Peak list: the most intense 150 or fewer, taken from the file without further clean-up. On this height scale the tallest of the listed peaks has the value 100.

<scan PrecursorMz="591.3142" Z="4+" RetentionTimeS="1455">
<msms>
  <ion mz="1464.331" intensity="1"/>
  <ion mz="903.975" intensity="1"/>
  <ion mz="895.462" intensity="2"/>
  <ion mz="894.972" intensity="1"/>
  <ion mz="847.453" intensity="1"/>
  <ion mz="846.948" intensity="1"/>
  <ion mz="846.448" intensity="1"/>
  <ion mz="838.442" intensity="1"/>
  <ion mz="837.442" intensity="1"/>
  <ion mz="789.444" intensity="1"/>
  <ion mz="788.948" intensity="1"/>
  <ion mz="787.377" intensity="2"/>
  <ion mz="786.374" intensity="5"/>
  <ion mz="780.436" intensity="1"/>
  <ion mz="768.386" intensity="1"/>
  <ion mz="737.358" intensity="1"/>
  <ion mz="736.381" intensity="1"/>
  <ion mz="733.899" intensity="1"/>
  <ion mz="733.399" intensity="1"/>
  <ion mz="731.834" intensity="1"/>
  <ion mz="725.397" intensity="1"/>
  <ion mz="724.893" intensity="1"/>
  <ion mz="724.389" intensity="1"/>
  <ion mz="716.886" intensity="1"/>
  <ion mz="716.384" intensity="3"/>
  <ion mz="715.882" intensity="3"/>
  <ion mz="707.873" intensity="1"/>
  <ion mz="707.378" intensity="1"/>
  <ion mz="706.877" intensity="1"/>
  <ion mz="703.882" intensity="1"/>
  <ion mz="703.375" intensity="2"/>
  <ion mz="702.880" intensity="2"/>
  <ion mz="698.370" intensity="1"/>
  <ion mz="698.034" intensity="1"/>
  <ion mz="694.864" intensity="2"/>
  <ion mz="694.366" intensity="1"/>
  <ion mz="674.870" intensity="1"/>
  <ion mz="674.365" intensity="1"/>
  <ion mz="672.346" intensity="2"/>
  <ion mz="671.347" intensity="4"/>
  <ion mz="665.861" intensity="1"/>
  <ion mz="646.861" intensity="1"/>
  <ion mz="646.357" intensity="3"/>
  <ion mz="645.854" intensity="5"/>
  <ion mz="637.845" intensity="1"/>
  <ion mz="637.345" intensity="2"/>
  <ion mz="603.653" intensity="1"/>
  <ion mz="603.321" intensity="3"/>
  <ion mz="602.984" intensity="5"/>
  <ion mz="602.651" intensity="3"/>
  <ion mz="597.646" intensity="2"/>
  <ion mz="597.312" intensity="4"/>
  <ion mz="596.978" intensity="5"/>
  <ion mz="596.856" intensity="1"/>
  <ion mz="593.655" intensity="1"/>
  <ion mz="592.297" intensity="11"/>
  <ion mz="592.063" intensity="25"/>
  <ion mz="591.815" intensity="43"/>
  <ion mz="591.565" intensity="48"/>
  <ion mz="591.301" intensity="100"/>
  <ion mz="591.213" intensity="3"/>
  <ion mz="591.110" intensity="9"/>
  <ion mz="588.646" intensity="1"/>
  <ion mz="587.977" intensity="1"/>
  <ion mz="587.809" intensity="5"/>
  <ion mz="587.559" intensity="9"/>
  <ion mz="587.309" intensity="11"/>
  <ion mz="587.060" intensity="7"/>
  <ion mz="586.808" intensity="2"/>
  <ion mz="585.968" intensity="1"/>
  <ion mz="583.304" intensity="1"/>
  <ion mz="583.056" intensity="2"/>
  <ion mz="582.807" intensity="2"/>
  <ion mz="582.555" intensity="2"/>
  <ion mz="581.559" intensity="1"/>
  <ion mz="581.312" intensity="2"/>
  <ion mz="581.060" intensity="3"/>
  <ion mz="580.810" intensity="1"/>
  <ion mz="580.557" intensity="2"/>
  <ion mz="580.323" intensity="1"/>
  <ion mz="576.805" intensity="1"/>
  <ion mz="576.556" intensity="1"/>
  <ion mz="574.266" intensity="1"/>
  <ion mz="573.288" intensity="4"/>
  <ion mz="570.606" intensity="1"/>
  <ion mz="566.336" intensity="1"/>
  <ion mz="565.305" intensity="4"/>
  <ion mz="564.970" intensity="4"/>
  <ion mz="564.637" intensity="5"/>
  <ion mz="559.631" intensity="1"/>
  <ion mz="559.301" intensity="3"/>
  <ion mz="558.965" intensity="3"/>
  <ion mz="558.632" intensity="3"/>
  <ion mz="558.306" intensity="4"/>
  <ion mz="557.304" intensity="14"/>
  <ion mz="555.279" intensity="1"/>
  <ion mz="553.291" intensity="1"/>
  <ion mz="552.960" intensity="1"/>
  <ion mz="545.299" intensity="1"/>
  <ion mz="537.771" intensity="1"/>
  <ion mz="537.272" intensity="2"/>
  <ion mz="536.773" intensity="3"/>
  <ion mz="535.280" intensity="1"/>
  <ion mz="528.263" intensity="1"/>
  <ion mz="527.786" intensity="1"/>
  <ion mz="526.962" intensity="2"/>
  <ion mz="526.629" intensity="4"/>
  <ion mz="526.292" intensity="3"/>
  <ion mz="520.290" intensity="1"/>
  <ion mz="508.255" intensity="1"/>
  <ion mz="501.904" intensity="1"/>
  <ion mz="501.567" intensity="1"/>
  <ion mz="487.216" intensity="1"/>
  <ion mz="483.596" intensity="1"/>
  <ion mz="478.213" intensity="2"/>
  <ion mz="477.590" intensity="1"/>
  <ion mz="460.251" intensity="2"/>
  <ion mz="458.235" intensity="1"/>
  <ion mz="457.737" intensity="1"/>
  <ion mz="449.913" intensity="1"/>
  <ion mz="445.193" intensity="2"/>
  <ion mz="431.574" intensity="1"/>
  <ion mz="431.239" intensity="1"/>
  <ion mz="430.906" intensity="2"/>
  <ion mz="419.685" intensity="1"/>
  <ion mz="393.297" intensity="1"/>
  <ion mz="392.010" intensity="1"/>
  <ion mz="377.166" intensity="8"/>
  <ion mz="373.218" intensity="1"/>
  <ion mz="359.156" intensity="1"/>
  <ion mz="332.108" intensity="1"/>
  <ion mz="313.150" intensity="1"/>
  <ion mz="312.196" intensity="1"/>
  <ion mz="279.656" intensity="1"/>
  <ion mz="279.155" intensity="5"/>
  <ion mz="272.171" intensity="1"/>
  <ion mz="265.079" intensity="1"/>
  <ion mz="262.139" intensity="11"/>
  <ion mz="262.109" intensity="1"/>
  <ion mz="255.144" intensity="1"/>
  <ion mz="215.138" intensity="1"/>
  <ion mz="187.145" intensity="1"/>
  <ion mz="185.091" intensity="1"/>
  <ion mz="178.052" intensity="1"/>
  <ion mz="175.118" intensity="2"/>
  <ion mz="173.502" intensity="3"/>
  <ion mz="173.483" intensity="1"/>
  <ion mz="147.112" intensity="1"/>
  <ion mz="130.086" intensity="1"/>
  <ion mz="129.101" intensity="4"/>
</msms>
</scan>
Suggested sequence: RRPGRPGPLSTDGTKDNPSTPR
Certainty: confident
Chemical formula: C97H164N36O33 | Share of listed intensity explained: 30% | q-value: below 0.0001 | Protein: Neutrophil cytosol factor 1 (Ncf1, Q09014) | Position in protein: 337-358
Fragment ions:
y(1)	175.118
y(2)-NH3	255.144
y(2)	272.171
y(5)++	279.155
y(5)++ isotope	279.656
b(5)++	312.196
y(3)	373.218
b(12)+++	430.906
b(12)+++ isotope	431.239
b(12)+++ 2nd isotope	431.574
b(13)+++	449.913
y(8)++	457.737
y(8)++ isotope	458.235
y(4)	460.251
b(14)+++	483.596
y(9)++	508.255
b(15)+++	526.292
b(15)+++ isotope	526.629
b(15)+++ 2nd isotope	526.962
y(10)-NH3++	528.263
y(10)++	536.773
y(10)++ isotope	537.272
y(10)++ 2nd isotope	537.771
y(5)	557.304
y(5) isotope	558.306
b(16)+++	564.637
b(16)+++ isotope	564.970
b(16)+++ 2nd isotope	565.305
precursor-H2O++++	586.808
precursor-NH3++++	587.060
precursor-NH3++++ isotope	587.309
precursor-NH3++++ 2nd isotope	587.559
precursor-NH3++++ 3rd isotope	587.809
b(17)+++	602.651
b(17)+++ isotope	602.984
b(17)+++ 2nd isotope	603.321
b(17)+++ 3rd isotope	603.653
b(12)-NH3++	637.345
b(12)-NH3++ isotope	637.845
b(12)++	645.854
b(12)++ isotope	646.357
b(12)++ 2nd isotope	646.861
y(6)	671.347
y(6) isotope	672.346
b(13)++	674.365
b(13)++ isotope	674.870
b(14)-H2O++	715.882
b(14)-NH3++	716.384
b(14)-NH3++ isotope	716.886
b(14)++	724.893
b(14)++ isotope	725.397
y(7)	786.374
y(7) isotope	787.377
b(16)-H2O++	837.442
b(16)++	846.448
b(16)++ isotope	846.948
b(16)++ 2nd isotope	847.453

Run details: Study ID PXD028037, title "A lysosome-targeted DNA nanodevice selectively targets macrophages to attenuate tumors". Sample from Mus musculus. Digestion of the proteins employed trypsin. For these measurements the instrument was Orbitrap Fusion Lumos and fragmentation was done by HCD.